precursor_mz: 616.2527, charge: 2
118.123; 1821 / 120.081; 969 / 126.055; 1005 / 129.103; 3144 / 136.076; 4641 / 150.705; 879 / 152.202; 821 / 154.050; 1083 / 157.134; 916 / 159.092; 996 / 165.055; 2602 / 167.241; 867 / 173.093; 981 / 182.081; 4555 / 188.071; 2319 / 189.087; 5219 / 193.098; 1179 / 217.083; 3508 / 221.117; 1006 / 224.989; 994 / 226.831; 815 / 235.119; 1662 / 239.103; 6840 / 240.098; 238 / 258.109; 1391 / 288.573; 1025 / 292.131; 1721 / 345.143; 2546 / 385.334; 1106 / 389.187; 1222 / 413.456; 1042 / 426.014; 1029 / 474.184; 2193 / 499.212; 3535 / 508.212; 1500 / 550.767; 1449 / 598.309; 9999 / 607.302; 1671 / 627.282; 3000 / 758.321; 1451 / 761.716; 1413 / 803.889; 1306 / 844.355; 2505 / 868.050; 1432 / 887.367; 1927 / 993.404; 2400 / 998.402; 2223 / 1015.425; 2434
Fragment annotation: 239.103 y2+, 189.087 a2+, 136.076 Imm-Y, 182.081 y1+, 499.212 y8-H2O++, 217.083 b2+, 627.282 y5+, 345.143 b3+, 844.355 b7-H2O+, 1015.425 y8+, 993.404 b8+, 998.402 y8-NH3+, 474.184 b4+, 887.367 y7+, 508.212 y8++, 758.321 y6+, 258.109 internal EQ, 389.187 internal EMK, 240.098 internal EQ-H2O
Putative peptide: SEQEMKEMGY
Confidence: 99%
Calculated monoisotopic mass: 1230.4897 Da
Cleavages seen: 6 of 9
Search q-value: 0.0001
Source protein: Butyrophilin subfamily 3 member A2 (BTN3A2, P78410)
Location: 286-295
Organism: Homo sapiens
Order taken from the database: S1-E2, K6-M8

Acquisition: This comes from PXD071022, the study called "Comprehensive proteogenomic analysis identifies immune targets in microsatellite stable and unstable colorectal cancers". The sample was prepared from Homo sapiens. These peptides were analyzed without prior protease digestion. Data acquired on Orbitrap Ascend.